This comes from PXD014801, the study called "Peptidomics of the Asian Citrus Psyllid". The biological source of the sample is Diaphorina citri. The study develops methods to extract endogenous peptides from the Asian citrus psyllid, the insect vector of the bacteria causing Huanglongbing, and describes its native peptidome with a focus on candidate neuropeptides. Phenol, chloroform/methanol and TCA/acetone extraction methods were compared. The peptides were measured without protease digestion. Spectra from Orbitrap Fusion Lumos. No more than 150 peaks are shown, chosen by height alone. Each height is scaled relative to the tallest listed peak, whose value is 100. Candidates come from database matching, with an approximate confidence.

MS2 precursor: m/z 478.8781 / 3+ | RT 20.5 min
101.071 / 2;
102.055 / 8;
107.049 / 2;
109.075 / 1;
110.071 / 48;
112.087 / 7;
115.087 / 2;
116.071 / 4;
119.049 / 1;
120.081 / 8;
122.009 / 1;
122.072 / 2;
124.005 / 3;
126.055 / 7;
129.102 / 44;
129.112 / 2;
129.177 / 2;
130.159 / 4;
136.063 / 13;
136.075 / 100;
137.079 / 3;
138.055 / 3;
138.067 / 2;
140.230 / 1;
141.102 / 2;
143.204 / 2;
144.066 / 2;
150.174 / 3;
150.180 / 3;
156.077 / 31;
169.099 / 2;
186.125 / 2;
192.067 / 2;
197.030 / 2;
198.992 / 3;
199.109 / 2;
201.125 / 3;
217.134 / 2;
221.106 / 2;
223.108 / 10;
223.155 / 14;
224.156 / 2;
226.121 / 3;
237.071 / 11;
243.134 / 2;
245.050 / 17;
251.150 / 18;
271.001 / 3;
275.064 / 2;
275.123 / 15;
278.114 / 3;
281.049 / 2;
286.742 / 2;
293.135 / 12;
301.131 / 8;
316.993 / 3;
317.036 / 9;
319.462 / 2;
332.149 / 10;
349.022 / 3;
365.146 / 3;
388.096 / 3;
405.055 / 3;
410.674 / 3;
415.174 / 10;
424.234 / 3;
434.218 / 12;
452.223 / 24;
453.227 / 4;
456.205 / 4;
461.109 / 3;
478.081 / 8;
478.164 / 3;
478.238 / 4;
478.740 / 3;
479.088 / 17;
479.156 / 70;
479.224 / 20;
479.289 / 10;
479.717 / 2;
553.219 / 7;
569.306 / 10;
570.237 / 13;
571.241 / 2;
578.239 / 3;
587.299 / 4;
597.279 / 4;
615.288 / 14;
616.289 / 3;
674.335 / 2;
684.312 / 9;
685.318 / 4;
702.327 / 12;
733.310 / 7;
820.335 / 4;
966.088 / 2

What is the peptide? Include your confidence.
{"HLGGSYSYNYHH": "secure"}

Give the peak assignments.
110.071	immonium H
136.075	immonium Y
137.079	immonium Y M+1
138.067	y(1)-H2O
156.077	y(1)
223.155	a(2)
224.156	a(2) M+1
251.150	b(2)
275.123	y(2)-H2O
278.114	internal YN
293.135	y(2)
301.131	internal YH
365.146	internal SYN
410.674	y(6)^2+
415.174	internal NYH
434.218	b(5)-H2O
452.223	b(5)
453.227	b(5) M+1
456.205	y(3)
553.219	y(4)-NH3
570.237	y(4)
571.241	y(4) M+1
578.239	internal YNYH
597.279	b(6)-H2O
615.288	b(6)
616.289	b(6) M+1
684.312	b(7)-H2O
685.318	b(7)-H2O M+1
702.327	b(7)
733.310	y(5)
820.335	y(6)

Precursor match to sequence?
Taking 478.8777 as the calculated m/z, the error equals +0.8 ppm.

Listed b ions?
b2, b5, b6 and b7.

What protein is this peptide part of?
Tetra-peptide repeat homeobox protein 1-like (LOC103521109, A0A3Q0JKU1), residues 436 to 447 (shared; other genes: 2).